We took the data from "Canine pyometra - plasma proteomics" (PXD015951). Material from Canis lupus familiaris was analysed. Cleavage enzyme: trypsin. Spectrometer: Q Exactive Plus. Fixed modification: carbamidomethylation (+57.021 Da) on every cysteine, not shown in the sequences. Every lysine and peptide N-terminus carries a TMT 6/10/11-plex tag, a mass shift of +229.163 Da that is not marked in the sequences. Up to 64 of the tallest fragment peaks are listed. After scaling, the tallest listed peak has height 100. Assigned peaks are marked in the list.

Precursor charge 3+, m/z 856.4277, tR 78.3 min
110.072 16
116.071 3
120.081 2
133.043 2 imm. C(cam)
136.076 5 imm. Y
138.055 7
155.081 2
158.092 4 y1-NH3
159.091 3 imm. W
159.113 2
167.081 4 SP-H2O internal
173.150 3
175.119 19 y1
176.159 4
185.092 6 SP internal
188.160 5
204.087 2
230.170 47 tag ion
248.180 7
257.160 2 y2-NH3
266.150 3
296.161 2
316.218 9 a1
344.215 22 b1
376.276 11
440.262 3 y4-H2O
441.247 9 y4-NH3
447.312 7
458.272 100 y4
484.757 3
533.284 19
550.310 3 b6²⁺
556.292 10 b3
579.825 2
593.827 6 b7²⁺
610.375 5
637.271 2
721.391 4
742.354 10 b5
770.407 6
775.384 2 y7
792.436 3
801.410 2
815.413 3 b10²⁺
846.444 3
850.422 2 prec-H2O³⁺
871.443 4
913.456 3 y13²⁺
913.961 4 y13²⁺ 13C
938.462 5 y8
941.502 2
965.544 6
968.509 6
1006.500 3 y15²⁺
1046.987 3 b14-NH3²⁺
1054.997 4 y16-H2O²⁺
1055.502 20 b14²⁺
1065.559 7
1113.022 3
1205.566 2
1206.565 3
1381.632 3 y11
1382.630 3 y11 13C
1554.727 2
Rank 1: NPDADKSPWCYTTDPSVR
P(correct): 99%
Molecular formula: C106[13C]8H173N27[15N]2O36S
Calculated mass: 2566.2528 Da
Precursor mass error: +3.3 ppm
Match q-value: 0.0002
Precursor neutral mass: 2566.261 Da